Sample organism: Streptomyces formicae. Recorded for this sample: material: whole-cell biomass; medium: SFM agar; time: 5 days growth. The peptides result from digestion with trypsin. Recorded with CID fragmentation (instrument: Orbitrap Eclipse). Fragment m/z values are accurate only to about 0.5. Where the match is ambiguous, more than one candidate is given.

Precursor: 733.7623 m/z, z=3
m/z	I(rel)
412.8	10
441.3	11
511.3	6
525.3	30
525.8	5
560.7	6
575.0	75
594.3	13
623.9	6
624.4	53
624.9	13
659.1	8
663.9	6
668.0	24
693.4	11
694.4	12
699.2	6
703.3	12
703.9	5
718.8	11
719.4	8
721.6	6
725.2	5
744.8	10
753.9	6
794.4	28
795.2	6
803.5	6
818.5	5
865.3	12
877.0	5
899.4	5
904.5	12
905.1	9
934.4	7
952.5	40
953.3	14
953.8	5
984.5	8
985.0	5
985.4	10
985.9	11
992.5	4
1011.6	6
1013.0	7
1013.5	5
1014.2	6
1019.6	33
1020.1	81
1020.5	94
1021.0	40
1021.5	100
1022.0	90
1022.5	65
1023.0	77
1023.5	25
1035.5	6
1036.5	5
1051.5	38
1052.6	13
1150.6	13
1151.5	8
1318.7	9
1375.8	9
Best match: (tmtpro)-SK(tmtpro)GPAVVSATVFNTGR (almost certain)
Error: -0.8 ppm
Matched intensity: 39%
Bonds covered: 13 of 15
Protein's organism: Streptomyces formicae
What each peak is:
412.8  b2^2+
441.3  b3^2+
525.3  b5^2+
575.0  b6^2+
594.3  y5
624.4  b7^2+
659.1  b8-H2O^2+
668.0  b8^2+
693.4  y6
694.4  b9-H2O^2+
703.3  b9^2+
753.9  b10^2+
794.4  y7
795.2  y7 isotope
803.5  b11^2+
865.3  y8
877.0  b12^2+
904.5  y15^2+
952.5  y9
953.3  y9 isotope
984.5  b14^2+
1013.0  b15^2+
1051.5  y10
1052.6  y10 isotope
1150.6  y11
1151.5  y11 isotope
1318.7  y13
1375.8  y14